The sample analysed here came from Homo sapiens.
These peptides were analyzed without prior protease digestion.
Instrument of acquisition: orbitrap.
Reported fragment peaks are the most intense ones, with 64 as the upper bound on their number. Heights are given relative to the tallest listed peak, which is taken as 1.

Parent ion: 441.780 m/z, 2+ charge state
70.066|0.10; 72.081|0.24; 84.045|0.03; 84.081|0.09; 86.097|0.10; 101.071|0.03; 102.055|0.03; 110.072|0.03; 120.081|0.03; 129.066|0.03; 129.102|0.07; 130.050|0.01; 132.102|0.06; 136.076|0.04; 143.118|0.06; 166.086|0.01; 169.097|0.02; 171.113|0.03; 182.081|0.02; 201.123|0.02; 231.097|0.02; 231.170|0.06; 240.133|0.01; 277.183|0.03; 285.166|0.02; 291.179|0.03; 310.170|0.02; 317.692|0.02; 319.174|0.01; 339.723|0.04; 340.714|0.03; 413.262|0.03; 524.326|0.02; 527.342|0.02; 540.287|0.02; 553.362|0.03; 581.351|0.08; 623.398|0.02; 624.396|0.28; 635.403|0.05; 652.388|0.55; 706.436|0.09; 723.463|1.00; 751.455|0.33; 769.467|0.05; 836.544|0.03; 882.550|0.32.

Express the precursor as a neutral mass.
Evaluating 2 × (m/z − 1.00728) gives 881.545 Da.

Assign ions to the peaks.
y1+ at 132.10 | y2+ at 231.17 | b2+ at 129.07 | b3+ at 285.17 | b4+ at 413.26 | b6+ at 581.35 | b6++ at 291.18 | b7+ at 652.39 | b8+ at 751.46 | b7-H2O++ at 317.69 | a2+ at 101.07 | a7+ at 624.40 | a8+ at 723.46 | parent+ at 882.55 | internal-PAA at 240.13 | imm(P) at 70.07 | imm(V) at 72.08 | imm(K-NH3) at 84.08 | imm(L/I) at 86.10

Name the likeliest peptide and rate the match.
GARKPAAVL
Confidence: 0.99

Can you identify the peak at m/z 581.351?
At m/z 581.351 the ion is b6+, which denotes the first 6 residues (GARKPA), charge 1+.

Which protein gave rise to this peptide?
5'-3' exoribonuclease 2 (XRN2, Q9H0D6), residues 773 to 781.

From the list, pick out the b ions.
b2, b3, b4, b6, b7 and b8.

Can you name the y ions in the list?
y1 and y2.